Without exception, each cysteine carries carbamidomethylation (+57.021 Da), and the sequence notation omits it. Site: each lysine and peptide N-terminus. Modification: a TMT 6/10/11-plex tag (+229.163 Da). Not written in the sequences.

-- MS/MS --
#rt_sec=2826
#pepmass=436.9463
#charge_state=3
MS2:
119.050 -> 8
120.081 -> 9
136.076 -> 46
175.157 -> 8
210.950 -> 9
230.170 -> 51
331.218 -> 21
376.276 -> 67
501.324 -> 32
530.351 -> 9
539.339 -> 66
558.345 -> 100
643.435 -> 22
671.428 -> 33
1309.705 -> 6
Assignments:
| m/z | ion |
|---|---|
| 136.08 | imm. Y |
| 230.17 | intact tag |
| 331.22 | b1+ |
| 376.28 | y1+ |
| 501.32 | b3+ |
| 530.35 | a4+ |
| 539.34 | y2+ |
| 558.35 | b4+ |
| 643.44 | a5+ |
| 671.43 | b5+ |
Plausible peptides: {"TLGGLVYK": "very strong"}
PTMs: only the fixed ones | Mass error: -3.7 ppm | Intensity explained: 92% | Bond coverage: 6 of 7 | Protein match: Fatty acid binding protein 1-B.1 (fabp1b.1, Q4VBT1) | Precursor neutral mass: 1307.817 Da | Peptide ends: one end was not made by the enzyme

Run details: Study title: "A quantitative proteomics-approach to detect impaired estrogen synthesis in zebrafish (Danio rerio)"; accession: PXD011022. Sample: Danio rerio. Sample conditions: material: liver; time: 21 days exposure. Proteolytic enzyme: trypsin. MS used: Q Exactive.